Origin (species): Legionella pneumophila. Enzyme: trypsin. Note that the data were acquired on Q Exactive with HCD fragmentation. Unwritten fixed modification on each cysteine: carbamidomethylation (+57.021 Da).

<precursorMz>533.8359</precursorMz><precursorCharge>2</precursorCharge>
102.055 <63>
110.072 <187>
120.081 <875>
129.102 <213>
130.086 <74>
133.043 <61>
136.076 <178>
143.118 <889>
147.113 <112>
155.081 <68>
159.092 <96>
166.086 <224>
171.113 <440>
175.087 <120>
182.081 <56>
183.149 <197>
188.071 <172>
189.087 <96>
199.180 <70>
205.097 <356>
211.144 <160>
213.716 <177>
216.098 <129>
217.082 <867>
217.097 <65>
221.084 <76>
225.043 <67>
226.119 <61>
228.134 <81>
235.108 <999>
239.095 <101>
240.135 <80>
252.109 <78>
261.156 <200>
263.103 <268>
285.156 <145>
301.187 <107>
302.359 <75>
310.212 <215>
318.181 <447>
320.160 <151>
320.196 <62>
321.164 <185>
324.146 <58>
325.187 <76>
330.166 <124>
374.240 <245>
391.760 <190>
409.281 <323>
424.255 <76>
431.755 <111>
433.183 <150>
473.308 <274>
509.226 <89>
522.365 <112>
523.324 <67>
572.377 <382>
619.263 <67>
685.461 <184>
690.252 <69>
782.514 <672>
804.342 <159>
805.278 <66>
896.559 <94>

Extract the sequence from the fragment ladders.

The neutral mass is 1065.657 Da for the 2+ precursor at m/z 533.8359.

y ions: C-terminus first, starting mass water plus a proton (19.018):
y1 147.113: +128.095 = K
y2 261.156: +114.043 = N
y3 374.240: +113.084 = L/I
y4 473.308: +99.068 = V
y5 572.377: +99.069 = V
y6 685.461: +113.084 = L/I
y7 782.514: +97.053 = P
y8 896.559: +114.045 = N
Step from the final y ion to the whole peptide (MH+): 170.11 = a gap consistent with A + V, or G + L/I

b-ion series, N-terminus onward, starting at 1.007 (a proton):
b2 171.113: +170.106 = a gap consistent with A + V, or G + L/I
b3 285.156: +114.043 = N

From these steps alone: <gap 170.106>NPLVVLNK. L = Leu or Ile.

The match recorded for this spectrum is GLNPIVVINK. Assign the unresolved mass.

- GL: calculated 170.106, observed 170.106
Its calculated mass is 1065.655 Da, and the precursor gives 1065.657.

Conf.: very strong, 99%
Labelled peaks: 129.102 = y1-H2O; 130.086 = y1-NH3; 143.118 = a2; 147.113 = y1; 171.113 = b2; 261.156 = y2; 285.156 = b3; 310.212 = internal-PIV; 325.187 = internal-LNP; 374.240 = y3; 391.760 = y7++; 409.281 = internal-PIVV; 424.255 = internal-NPIV; 473.308 = y4; 522.365 = internal-PIVVI; 572.377 = y5; 685.461 = y6; 782.514 = y7; 896.559 = y8